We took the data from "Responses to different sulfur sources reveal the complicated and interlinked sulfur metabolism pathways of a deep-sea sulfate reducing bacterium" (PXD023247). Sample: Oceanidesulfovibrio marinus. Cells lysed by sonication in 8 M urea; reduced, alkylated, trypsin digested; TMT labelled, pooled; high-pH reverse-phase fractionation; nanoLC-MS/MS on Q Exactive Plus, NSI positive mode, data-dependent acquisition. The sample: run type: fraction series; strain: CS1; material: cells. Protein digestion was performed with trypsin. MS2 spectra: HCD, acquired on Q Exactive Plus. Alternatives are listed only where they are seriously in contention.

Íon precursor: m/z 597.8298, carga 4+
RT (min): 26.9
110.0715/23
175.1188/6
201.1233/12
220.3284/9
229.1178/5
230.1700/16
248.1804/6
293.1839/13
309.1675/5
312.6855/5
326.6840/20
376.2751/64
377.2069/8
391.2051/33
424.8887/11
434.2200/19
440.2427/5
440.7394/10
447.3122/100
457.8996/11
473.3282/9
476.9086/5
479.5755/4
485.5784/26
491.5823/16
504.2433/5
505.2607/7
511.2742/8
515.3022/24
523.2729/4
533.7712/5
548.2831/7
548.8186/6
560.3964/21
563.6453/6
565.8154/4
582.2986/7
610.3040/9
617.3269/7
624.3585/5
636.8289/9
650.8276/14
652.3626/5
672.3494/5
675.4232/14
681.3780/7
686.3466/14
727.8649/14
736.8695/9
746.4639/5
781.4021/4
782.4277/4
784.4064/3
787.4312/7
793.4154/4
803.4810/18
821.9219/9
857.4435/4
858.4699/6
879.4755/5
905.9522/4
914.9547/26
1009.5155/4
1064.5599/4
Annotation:
376.2751	y1
447.3122	y2
560.3964	y3
675.4232	y4
746.4639	y5
803.4810	y6
515.3022	b3
652.3626	b4
326.6840	b4++
781.4021	b5
391.2051	b5++
440.7394	b6++
1009.5155	b7
505.2607	b7++
533.7712	b8++
582.2986	b9++
650.8276	b10++
434.2200	b10+++
686.3466	b11++
457.8996	b11+++
736.8695	b12++
491.5823	b12+++
793.4154	b13++
821.9219	b14++
548.2831	b14+++
857.4435	b15++
914.9547	b16++
610.3040	b16+++
727.8649	b12-H2O++
784.4064	b13-H2O++
905.9522	b16-H2O++
201.1233	int EV-CO
229.1178	int EV
110.0715	imm. H
230.1700	cleaved tag
Call: [TMT6plex]-AVDHEVEGPHATIGADLAK[TMT6plex] - 99%
Modified residues: a TMT 6/10/11-plex tag on the N-terminus and a TMT 6/10/11-plex tag on K19
Backbone bonds with an ion: 16 of 18
Protein match: Ribonuclease Y (rny, A0A6P1ZJR1)
Precursor neutral mass: 2387.290 Da
Probably co-isolated: [TMT6plex]-NC[Carbamidomethyl]IIGAGPTGLGAAHR (3+), giving y1 175.1188, b2 504.2433, y5 511.2742, b3 617.3269, y6 624.3585, y7 681.3780, y8 782.4277, b5 787.4312, b6 858.4699, y9 879.4755, y12 1064.5599